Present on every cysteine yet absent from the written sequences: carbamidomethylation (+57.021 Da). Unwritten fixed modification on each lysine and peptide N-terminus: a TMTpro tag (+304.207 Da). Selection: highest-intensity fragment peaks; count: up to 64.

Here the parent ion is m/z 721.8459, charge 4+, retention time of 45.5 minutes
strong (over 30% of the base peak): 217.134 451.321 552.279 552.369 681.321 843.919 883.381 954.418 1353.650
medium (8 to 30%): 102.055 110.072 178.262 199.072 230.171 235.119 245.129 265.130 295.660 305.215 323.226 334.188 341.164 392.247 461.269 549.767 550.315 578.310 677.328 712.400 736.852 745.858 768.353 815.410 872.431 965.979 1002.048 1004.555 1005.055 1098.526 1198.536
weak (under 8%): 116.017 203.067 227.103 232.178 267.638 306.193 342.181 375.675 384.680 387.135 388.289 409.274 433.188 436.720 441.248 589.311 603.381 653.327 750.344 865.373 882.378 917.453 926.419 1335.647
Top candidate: SCESDAPFPVHPGTPECCTK, very strong
Modifications: only the fixed ones
Elemental formula: C110[13C]14H192N28[15N]4O40S3
Calculated monoisotopic mass: 2883.3487 Da
Precursor mass error: +2.0 ppm
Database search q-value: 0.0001
From protein: Vitamin D-binding protein (Gc, P21614)
Protein positions: 95-114
Species: Mus musculus
Stretches of unproven order: P9-V10, P12-T14, P15-E16
What each peak is: 102.055 (immonium E), 110.072 (immonium H), 203.067 (int(SD)), 217.134 (int(PF-CO)), 227.103 (int(PE)), 235.119 (int(HP)), 245.129 (int(PF)), 305.215 (tag ion), 334.188 (int(PVH)), 342.181 (int(PFP)), 387.135 (int(PEC)), 392.247 (b1), 436.720 (y4^2), 441.248 (int(PFPV)), 451.321 (y1), 549.767 (y6^2), 552.279 (b2), 552.369 (y2), 578.310 (int(PFPVH)), 589.311 (int(PVHPGT)), 653.327 (a3), 677.328 (y9^2), 681.321 (b3), 712.400 (y3), 736.852 (y10-H2O^2), 745.858 (y10^2), 750.344 (b4-H2O), 768.353 (b4), 843.919 (y12^2), 865.373 (b5-H2O), 872.431 (y4), 883.381 (b5), 917.453 (y13^2), 926.419 (a6), 954.418 (b6), 965.979 (y14^2), 1098.526 (y6), 1198.536 (b8), 1335.647 (y9-H2O), 1353.650 (y9)

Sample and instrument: Organism: Mus musculus. The sample: material: heart. Protease for the digest: trypsin. For these measurements the instrument was Orbitrap Fusion Lumos and fragmentation was done by HCD.